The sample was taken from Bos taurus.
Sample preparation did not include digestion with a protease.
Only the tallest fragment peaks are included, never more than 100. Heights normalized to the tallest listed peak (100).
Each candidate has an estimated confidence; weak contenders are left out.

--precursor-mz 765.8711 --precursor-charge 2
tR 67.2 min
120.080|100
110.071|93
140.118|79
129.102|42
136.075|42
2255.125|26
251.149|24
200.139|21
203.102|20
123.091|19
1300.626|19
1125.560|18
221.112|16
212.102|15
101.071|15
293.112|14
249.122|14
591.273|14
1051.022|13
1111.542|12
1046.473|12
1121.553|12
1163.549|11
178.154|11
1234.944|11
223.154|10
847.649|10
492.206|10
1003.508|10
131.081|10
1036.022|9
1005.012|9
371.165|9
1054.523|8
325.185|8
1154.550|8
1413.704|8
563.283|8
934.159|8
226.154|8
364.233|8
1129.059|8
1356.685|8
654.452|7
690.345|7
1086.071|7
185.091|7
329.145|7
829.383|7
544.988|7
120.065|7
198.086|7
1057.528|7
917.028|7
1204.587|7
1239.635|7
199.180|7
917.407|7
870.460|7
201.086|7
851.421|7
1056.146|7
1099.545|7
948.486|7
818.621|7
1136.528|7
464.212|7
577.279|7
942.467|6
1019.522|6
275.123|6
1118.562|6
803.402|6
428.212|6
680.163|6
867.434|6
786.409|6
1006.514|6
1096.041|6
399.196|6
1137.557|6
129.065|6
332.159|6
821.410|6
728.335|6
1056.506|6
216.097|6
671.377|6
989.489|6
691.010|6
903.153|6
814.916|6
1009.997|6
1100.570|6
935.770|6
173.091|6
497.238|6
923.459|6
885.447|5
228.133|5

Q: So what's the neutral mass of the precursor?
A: 1529.728 Da, calculated as (m/z − 1.00728) × 2.

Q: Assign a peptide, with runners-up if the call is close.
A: AGAEYVVESTGVFTT, 0.99

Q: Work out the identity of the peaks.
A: 101.071 a(2) | 120.065 y(1) | 120.080 imm F | 129.065 b(2) | 136.075 imm Y | 203.102 y(2)-H2O | 221.112 y(2) | 329.145 b(4) | 464.212 a(5) | 492.206 b(5) | 563.283 a(6) | 591.273 b(6) | 690.345 b(7) | 1046.473 b(11)-H2O | 1163.549 b(12)

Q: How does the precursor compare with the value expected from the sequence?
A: The theoretical value, m/z 765.8698, yields a relative error of +1.8 ppm.

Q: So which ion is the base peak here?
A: The ion imm F gives the peak at m/z 120.080; it corresponds to the immonium ion of phenylalanine.